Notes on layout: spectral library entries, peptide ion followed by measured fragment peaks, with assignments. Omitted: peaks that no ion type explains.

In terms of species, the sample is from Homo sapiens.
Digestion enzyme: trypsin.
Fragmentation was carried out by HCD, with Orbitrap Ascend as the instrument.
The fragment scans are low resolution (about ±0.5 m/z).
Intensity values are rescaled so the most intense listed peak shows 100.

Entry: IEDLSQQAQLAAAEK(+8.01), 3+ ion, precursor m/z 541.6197
155.06: I = 18 y1
215.11: I = 36 a2
243.07: I = 24 b2
284.17: I = 26 y2
355.21: I = 39 y3
358.14: I = 58 b3
407.69: I = 13 b7 2+
426.23: I = 59 y4
443.26: I = 21 b8 2+ or a4
471.20: I = 23 b4
497.26: I = 75 y5
558.29: I = 23 b5
563.93: I = 12 b10 2+
610.35: I = 100 y6
686.30: I = 28 b6
738.46: I = 65 y7
755.38: I = 16 y14 2+
809.51: I = 77 y8
Assignment confidence: confident, 99%

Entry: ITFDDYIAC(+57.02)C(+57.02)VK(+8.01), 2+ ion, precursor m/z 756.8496
136.08: I = 46 Imm-Y
187.06: I = 41 a2
215.09: I = 39 b2
414.18: I = 30 y3
574.26: I = 64 y4
645.29: I = 100 y5
921.45: I = 45 y7
1036.45: I = 42 y8
1151.56: I = 65 y9
1298.56: I = 78 y10
Assignment confidence: confident, 99%

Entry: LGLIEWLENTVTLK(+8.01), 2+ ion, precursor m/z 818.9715
137.07: I = 10 y1-H2O
155.10: I = 8 y1
159.08: I = 12 Imm-W
171.05: I = 12 b2
268.16: I = 8 y2
284.17: I = 63 b3
369.31: I = 40 y3
397.26: I = 10 b4
468.26: I = 17 y4
498.35: I = 6 a5
508.28: I = 7 b5-H2O
526.31: I = 9 b5
527.24: I = 4 b5 iso1
556.41: I = 4 y9 2+
569.31: I = 9 y5
683.47: I = 23 y6
712.46: I = 13 b6
794.58: I = 7 y7-H2O
812.49: I = 55 y7
825.40: I = 6 b7
925.57: I = 63 y8
1093.64: I = 6 y9-H2O
1111.64: I = 94 y9
1222.62: I = 14 y10-H2O
1223.52: I = 5 y10-H2O iso1
1240.66: I = 100 y10
1241.62: I = 7 y10 iso1
1353.78: I = 26 y11
Assignment confidence: confident, 99%

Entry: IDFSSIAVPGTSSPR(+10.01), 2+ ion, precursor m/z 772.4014
185.14: I = 5 y1
201.11: I = 5 a2
229.10: I = 7 b2
282.12: I = 3 y2
376.16: I = 5 b3
445.24: I = 4 b4-H2O
532.26: I = 9 b5-H2O
550.19: I = 3 b5
645.39: I = 3 b6-H2O
663.42: I = 14 b6
693.36: I = 8 y7-H2O
711.42: I = 100 y7
712.50: I = 3 y7 iso1
716.45: I = 3 b7-H2O
734.43: I = 5 b7
763.42: I = 3 precursor-H2O 2+
810.45: I = 24 y8
881.50: I = 51 y9
994.62: I = 17 y10
1081.59: I = 13 y11
1168.65: I = 13 y12
Assignment confidence: confident, 99%

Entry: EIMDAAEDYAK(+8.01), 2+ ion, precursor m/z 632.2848
136.09: I = 27 Imm-Y
155.18: I = 12 y1
215.17: I = 100 a2
226.10: I = 15 y2
243.10: I = 16 b2
389.21: I = 40 y3
471.20: I = 23 b4-H2O
486.26: I = 9 y4-H2O
504.28: I = 37 y4
615.30: I = 21 y5-H2O
623.31: I = 14 precursor-H2O 2+
704.44: I = 53 y6
775.42: I = 69 y7
890.42: I = 98 y8
891.40: I = 11 y8 iso1
1021.49: I = 99 y9
Assignment confidence: confident, 99%